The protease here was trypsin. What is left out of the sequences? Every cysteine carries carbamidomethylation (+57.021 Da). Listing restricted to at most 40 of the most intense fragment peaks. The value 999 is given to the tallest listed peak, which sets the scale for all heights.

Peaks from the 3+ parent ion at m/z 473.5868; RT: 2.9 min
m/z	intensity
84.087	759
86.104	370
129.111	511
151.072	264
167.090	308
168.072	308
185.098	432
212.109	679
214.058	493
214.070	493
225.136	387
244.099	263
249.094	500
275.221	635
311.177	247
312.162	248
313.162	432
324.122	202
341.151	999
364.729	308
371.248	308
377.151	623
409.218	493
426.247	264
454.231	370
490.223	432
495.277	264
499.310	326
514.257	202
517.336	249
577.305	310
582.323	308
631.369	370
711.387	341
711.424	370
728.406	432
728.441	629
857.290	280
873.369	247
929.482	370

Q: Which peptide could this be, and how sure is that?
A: TM(+15.99)QLSNPNEIKK (99%)

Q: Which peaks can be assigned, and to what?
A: {"y4": 517.34, "y5": 631.37, "y6": 728.44, "b2": 249.09, "b3": 377.15, "b4": 490.22, "y10-NH3++": 577.31}

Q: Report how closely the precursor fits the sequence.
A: The theoretical m/z is 473.5818, which gives an error of +10.6 ppm.

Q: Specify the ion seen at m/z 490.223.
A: m/z 490.223 is due to b4, that is, the first 4 residues (TMQL), charge 1+.

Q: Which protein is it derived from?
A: Large ribosomal subunit protein uL29 (rpmC, A0A0B2ES87, Helicobacter pylori), residues 34 to 45.

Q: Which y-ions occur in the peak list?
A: y4, y5 and y6.